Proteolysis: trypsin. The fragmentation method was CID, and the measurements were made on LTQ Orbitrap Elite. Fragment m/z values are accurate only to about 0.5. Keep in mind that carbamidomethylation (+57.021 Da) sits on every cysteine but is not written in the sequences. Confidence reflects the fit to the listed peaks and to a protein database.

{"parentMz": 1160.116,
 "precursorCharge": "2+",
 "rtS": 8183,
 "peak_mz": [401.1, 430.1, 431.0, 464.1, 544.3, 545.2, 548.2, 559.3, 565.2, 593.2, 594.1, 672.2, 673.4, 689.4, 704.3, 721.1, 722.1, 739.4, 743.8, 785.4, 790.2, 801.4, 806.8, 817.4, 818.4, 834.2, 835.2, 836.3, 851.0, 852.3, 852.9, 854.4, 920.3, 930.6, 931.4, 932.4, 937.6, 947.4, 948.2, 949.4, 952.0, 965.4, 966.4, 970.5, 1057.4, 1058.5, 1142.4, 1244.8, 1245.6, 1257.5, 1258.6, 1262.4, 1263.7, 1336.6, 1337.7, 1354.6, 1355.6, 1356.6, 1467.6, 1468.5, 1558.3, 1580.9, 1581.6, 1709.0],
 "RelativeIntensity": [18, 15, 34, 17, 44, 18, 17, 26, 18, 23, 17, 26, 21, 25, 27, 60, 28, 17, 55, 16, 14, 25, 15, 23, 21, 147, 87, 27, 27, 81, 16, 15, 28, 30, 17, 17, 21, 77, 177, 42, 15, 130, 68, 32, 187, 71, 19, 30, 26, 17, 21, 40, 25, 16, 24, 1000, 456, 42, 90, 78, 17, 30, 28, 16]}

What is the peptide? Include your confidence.
1. EFNGYQIIPTVSGGLAQIQQR [confident]

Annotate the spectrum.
[(544.3, "y4"), (672.2, "y5"), (970.5, "y9"), (1057.4, "y10"), (1354.6, "y13"), (1467.6, "y14"), (1580.9, "y15"), (852.3, "b7"), (965.4, "b8"), (1262.4, "b11"), (1337.7, "y13-NH3"), (593.2, "b5-H2O"), (721.1, "b6-H2O"), (834.2, "b7-H2O"), (947.4, "b8-H2O"), (948.2, "b8-NH3"), (937.6, "a8"), (545.2, "y4 iso1"), (966.4, "b8 iso1"), (1058.5, "y10 iso1"), (1355.6, "y13 iso1"), (1468.5, "y14 iso1")]

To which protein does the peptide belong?
Intermembrane transport protein PqiB (pqiB, P43671), residues 400 to 420.